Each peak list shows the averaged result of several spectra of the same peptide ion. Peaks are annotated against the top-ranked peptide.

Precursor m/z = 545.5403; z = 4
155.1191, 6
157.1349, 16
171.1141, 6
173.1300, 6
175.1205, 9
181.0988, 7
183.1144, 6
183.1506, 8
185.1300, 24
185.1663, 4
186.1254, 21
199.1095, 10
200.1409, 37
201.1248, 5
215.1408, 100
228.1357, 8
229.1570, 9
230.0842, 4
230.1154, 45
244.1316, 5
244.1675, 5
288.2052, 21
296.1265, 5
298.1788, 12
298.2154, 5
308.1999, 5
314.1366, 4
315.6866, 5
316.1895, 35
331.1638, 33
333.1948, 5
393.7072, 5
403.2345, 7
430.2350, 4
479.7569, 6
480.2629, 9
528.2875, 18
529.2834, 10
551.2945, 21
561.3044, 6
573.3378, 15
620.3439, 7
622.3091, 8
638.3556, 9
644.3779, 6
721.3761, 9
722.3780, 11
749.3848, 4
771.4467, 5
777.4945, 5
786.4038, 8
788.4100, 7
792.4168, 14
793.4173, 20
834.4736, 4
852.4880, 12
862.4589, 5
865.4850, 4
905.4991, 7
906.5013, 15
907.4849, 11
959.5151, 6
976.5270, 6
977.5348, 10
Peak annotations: y1+ 175.1205 | y2+ 288.2052 | y3+ 403.2345 | y5+ 573.3378 | y6+ 644.3779 | y10+ 976.5270 | b5+ 561.3044 | b7+ 771.4467 | y10-H2O++ 479.7569 | b4-NH3++ 199.1095
Peptide candidates:
1) VGKEFPLPTYATSGSAGLDLR - 0.90
Chemical formula: C98H155N25O31
Calculated monoisotopic mass: 2178.1321 Da
Share of listed intensity explained: 12%
Bond coverage: 8 of 20
Protein: Deoxyuridine 5'-triphosphate nucleotidohydrolase (dut, P06968)
Residues: 14-34
Protein's organism: Escherichia coli
Residues whose order the peaks leave open: V1-F5, P6-L7, P8-A11, T12-S15, G17-L18

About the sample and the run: The sample derives from Escherichia coli. Fragmentation used: HCD.